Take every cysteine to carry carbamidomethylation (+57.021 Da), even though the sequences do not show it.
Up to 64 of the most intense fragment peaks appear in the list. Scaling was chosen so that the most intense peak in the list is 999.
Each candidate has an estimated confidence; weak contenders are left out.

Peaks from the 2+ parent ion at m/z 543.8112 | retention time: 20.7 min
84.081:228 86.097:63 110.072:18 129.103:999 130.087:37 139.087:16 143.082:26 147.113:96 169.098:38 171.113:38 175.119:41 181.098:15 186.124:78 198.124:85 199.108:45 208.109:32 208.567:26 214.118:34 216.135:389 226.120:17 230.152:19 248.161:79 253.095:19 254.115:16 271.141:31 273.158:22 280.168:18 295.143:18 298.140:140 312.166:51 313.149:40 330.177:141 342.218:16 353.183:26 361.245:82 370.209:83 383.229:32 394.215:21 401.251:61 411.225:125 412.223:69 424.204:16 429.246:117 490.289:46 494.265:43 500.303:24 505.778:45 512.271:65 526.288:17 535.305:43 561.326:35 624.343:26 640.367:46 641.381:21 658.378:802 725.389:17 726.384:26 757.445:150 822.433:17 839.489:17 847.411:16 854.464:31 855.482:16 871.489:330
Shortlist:
1. SKNVPAELTK (confidence 0.99)
Molecular formula: C47H83N13O16
Precursor error: -0.2 ppm
Measured neutral mass: 1085.608 Da
Fragment ions: 84.081 K-NH3 immonium, 86.097 L/I immonium, 129.103 y1-H2O, 130.087 y1-NH3, 147.113 y1, 169.098 PA internal, 186.124 NV-CO internal, 198.124 b2-H2O, 199.108 b2-NH3, 214.118 NV internal, 216.135 b2, 230.152 y2-H2O, 248.161 y2, 298.140 PAE internal, 312.166 b3-H2O, 313.149 b3-NH3, 330.177 b3, 361.245 y3, 401.251 a4, 411.225 PAEL internal, 412.223 b4-NH3, 429.246 b4, 490.289 y4, 512.271 PAELT internal, 535.305 p-NH3²⁺, 561.326 y5, 640.367 y6-H2O, 658.378 y6, 726.384 b7, 757.445 y7, 822.433 b8-NH3, 854.464 y8-NH3, 871.489 y8

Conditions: Species of origin: Burkholderia sp. H5.7(2011). Recorded for this sample: strain: SRS-46; genome: SAMN08567954; material: cells; treatment: untreated (no uranium); dose: 0 µM uranium; time: 1 day; medium: 4 M medium with 0.04% yeast extract. Digest: trypsin. Spectra were acquired on Q Exactive.